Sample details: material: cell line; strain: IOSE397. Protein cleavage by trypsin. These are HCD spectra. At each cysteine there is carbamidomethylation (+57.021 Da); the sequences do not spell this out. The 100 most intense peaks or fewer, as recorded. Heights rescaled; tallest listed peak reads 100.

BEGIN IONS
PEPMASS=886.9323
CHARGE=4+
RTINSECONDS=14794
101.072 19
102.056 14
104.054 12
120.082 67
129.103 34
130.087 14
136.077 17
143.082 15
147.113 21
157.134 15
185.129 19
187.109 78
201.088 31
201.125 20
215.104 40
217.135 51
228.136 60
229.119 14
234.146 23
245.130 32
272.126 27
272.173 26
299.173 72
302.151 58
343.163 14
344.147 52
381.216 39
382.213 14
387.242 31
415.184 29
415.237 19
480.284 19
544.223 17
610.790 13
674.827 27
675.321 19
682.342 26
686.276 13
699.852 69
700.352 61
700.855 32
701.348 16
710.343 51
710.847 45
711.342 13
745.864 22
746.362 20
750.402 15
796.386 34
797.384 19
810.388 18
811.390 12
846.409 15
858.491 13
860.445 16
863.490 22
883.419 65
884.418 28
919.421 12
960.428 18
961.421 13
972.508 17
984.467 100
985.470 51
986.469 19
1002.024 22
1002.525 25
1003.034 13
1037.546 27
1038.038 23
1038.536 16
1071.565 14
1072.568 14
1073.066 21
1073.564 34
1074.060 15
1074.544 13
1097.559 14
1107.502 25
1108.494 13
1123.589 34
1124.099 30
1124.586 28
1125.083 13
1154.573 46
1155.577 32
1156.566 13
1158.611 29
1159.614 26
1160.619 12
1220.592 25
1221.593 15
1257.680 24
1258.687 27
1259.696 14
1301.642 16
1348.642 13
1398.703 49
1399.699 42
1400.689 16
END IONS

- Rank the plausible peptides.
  {"DVESDSAKQFLQAAEAIDDIPFGITSNSDVFSK": "near certain, 99%"}

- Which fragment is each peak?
  y1+	147.113
y2+	234.146
y3+	381.216
y4+	480.284
y6+	682.342
y7+	796.386
y8+	883.419
y9+	984.467
y10+	1097.559
y11+	1154.573
y12+	1301.642
y13+	1398.703
y13++	699.852
b2+	215.104
b3+	344.147
b9+	960.428
b10+	1107.502
b11+	1220.592
b11++	610.790
b12+	1348.642
b12++	674.827
b13++	710.343
b14++	745.864
b15++	810.388
y1-H2O+	129.103
y1-NH3+	130.087
a2+	187.109
internal AA	143.082
internal AI-CO	157.134
internal AI	185.129
internal AE	201.088
internal VE-CO	201.125
internal PF-CO	217.135
internal VE	229.119
internal PF	245.130
internal AAE	272.126
internal PFG	302.151
internal AAEA	343.163
internal AIDD	415.184
internal IPFG	415.237
Imm-Q	101.072
Imm-E	102.056
Imm-F	120.082
y13++ isotope	700.352
y13++ 2nd isotope	700.855
b13++ isotope	710.847
b14++ isotope	746.362
y7+ isotope	797.384
y8+ isotope	884.418
y9+ isotope	985.470
y9+ 2nd isotope	986.469
y11+ isotope	1155.577
b11+ isotope	1221.593
y13+ isotope	1399.699

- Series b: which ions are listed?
  b2, b3, b9, b10, b11, b12, b13, b14 and b15.

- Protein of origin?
  Protein disulfide-isomerase (P4HB, P07237), residues 163 to 195.